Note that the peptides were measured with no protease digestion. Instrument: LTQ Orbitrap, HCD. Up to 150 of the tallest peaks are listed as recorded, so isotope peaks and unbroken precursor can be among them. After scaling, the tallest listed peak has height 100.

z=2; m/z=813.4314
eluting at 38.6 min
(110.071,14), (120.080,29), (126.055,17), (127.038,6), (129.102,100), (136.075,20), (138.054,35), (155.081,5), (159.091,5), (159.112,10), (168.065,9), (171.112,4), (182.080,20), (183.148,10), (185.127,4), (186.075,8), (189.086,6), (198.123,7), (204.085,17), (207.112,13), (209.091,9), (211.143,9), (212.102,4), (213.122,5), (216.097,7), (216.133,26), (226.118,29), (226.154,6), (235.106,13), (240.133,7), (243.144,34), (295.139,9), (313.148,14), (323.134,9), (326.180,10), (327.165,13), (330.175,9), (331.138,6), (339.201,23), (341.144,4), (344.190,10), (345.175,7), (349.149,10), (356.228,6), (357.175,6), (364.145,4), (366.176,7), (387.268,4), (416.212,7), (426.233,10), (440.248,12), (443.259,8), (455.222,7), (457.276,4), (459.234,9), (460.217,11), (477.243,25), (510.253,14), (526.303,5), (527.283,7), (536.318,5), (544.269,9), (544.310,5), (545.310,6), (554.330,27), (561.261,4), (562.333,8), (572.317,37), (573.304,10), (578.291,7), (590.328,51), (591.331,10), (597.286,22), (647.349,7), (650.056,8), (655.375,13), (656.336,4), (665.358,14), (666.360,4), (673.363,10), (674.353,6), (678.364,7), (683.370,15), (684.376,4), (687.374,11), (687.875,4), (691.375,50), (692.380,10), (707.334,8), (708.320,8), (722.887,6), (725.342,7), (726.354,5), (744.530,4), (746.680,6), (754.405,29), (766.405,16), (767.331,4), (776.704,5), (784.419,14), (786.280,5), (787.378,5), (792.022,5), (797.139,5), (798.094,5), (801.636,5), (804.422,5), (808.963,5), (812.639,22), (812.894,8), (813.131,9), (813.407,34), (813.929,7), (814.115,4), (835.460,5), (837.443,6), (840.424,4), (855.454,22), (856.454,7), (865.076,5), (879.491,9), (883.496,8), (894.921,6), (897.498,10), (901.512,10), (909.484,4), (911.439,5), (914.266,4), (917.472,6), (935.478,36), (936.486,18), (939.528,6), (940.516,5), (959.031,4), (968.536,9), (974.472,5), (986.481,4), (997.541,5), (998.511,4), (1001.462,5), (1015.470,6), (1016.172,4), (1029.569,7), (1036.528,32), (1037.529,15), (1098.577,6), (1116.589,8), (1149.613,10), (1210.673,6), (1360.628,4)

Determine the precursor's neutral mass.
Mass (neutral) 1624.848 Da, computed as (m/z − 1.00728) × 2.

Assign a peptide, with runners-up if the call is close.
FSNKITPIQSKEAY, confident, 99%

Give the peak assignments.
120.08: Imm-F
136.08: Imm-Y
182.08: y1
207.11: a2
235.11: b2
326.18: internal QSK-H2O
327.17: internal SKE-H2O
330.18: internal SNK
331.14: b3-H2O
339.20: internal PIQ
344.19: internal QSK
345.18: internal SKE
349.15: b3
356.23: internal NKI
364.15: y3-H2O
416.21: internal SKEA
426.23: internal PIQS
440.25: internal TPIQ
443.26: internal SNKI
457.28: internal NKIT
459.23: b4-H2O
460.22: b4-NH3
477.24: b4
510.25: y4
554.33: internal PIQSK
562.33: a5
572.32: b5-H2O
573.30: b5-NH3
590.33: b5
591.33: b5 M+1
597.29: y5
673.36: b6-H2O
674.35: b6-NH3
678.36: b12-H2O²⁺
683.37: internal PIQSKE
684.38: internal PIQSKE M+1
687.37: b12²⁺
687.88: b12²⁺ M+1
691.38: b6
692.38: b6 M+1
707.33: y6-H2O
708.32: y6-NH3
722.89: b13²⁺
725.34: y6
804.42: p-H2O²⁺
883.50: b8-H2O
901.51: b8
917.47: y8-H2O
935.48: y8
936.49: y8 M+1
1029.57: b9
1036.53: y9
1037.53: y9 M+1
1116.59: b10
1149.61: y10

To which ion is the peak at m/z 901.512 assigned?
Peak at m/z 901.512, assigned b8: the first 8 residues (FSNKITPI), charge 1+.

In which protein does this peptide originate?
Adenylate kinase 4, mitochondrial (AK4, P27144), residues 210 to 223.

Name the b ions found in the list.
b2, b3, b4, b5, b6, b8, b9, b10, b12 and b13.